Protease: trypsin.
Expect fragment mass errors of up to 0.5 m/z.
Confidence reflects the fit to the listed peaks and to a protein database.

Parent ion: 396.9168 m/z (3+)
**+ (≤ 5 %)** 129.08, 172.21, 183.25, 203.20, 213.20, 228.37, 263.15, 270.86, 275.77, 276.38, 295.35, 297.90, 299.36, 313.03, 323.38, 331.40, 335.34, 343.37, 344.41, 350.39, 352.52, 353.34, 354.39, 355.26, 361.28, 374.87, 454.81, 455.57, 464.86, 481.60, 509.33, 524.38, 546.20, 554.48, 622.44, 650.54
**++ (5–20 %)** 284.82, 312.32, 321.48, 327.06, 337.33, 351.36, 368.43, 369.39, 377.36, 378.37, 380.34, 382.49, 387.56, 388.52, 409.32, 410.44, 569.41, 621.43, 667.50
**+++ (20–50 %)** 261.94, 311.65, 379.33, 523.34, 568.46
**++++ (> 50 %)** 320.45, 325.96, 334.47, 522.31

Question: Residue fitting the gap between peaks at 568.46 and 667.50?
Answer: Spacing 99.04 -> valine (V), residue mass 99.07.

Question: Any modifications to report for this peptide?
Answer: No, nothing to report.

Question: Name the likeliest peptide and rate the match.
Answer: VKLNLVLFDK [0.99]

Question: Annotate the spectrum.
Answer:
261.94	y_4^2+
284.82	b_5^2+
311.65	y_5^2+
334.47	b_6^2+
409.32	y_3
522.31	y_4
523.34	y_4 M+1
568.46	b_5
569.41	b_5 M+1
621.43	y_5
622.44	y_5 M+1
667.50	b_6

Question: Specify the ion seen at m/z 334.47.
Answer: m/z 334.47 is assigned as b_6^2+, that is, the first 6 residues (VKLNLV), charge 2+.

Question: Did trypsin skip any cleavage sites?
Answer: The chain stayed uncut after K2, which makes 1.

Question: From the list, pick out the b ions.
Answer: b5 and b6.